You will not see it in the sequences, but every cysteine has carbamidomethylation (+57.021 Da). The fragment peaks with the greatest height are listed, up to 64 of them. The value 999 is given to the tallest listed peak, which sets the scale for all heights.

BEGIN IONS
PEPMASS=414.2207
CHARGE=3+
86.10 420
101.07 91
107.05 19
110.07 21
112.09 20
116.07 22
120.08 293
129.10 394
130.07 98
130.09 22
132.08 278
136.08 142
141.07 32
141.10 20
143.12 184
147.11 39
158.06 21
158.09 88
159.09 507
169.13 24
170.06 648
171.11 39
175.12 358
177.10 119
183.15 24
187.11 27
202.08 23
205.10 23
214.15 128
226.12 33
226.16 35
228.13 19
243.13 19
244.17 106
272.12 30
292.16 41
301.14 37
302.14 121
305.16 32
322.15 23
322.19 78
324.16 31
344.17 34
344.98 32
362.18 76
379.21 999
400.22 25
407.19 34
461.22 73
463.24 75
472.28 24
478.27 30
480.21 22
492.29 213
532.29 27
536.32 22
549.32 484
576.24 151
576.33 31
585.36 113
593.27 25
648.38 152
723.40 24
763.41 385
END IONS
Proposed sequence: WYKDVGLGFR (99%)
Backbone bonds with an ion: 7 of 9
From protein: Small ribosomal subunit protein uS17 N-terminal domain-containing protein (BJF96_g4375, A0A2J8F4N5)
Observed mass: 1239.640 Da
Residues the ladder does not order: W1-K3
Ion assignments: 86.10: imm. L/I, 112.09: imm. R-NH3, 120.08: imm. F, 136.08: imm. Y, 143.12: internal GL-CO, 158.09: y1-NH3, 159.09: imm. W, 171.11: internal GL, 175.12: y1, 177.10: internal GF-CO, 205.10: internal GF, 228.13: internal GLG, 272.12: internal DVG, 292.16: internal YK, 305.16: y2-NH3, 322.19: y2, 362.18: y3-NH3, 379.21: y3, 400.22: internal KDVG, 407.19: internal YKD, 461.22: b3-NH3, 492.29: y4, 532.29: y5-NH3, 549.32: y5, 576.24: b4-NH3, 593.27: b4, 648.38: y6, 763.41: y7

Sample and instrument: The biological source of the sample is Verticillium dahliae JR2. Experimental condition: strain: JR2; material: mycelium; medium: potato dextrose medium; time: 72 h growth; extract: GFP-Trap affinity pull-down. Cleaved with trypsin. Data were collected on Q Exactive HF. Note that fragments of known charge are reported as if singly charged.